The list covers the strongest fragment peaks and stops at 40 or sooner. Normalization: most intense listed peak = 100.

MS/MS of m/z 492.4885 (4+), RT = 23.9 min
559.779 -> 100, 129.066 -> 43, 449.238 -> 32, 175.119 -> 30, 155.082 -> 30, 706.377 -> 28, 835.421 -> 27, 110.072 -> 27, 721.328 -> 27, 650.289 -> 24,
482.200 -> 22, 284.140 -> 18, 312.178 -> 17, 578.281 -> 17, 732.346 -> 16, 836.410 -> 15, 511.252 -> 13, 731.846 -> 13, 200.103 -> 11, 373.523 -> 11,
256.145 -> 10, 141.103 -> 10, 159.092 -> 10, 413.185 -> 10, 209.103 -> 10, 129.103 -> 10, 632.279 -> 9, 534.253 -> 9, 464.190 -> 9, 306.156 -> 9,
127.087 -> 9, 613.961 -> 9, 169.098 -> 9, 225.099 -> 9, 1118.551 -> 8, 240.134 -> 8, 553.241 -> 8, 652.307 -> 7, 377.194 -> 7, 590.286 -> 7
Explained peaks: 175.12: y1 +R; 312.18: y2 +H; 449.24: y3 +H; 578.28: y4 +E; 706.38: y5 +K; 835.42: y6 +E; 511.25: y7²⁺ +W; 1118.55: y8 +P; 559.78: y8²⁺; 373.52: y8³⁺; 731.85: y12²⁺; 129.07: b2 +GA; 200.10: b3 +A; 141.10: internal AP-CO; 169.10: internal AP; 209.10: internal AH; 225.10: internal HS; 240.13: internal AAP; 256.15: internal PW-CO; 284.14: internal PW; 306.16: internal PAH; 377.19: internal APAH; 413.19: internal PWE; 110.07: imm(H); 159.09: imm(W); 732.35: y12²⁺+i
Leading candidate: GAAPAHSAADPWEKEHHR, firm
Molecular formula: C85H123N29O26
Calculated monoisotopic mass: 1965.9194 Da
Explained intensity: 72%
Backbone bonds with an ion: 11 of 17
Protein's organism: Homo sapiens
Neutral mass: 1965.925 Da
Stretches of unproven order: G1-A2, P4-H6, S7-D10

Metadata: organism=Homo sapiens. The fragmentation method was HCD.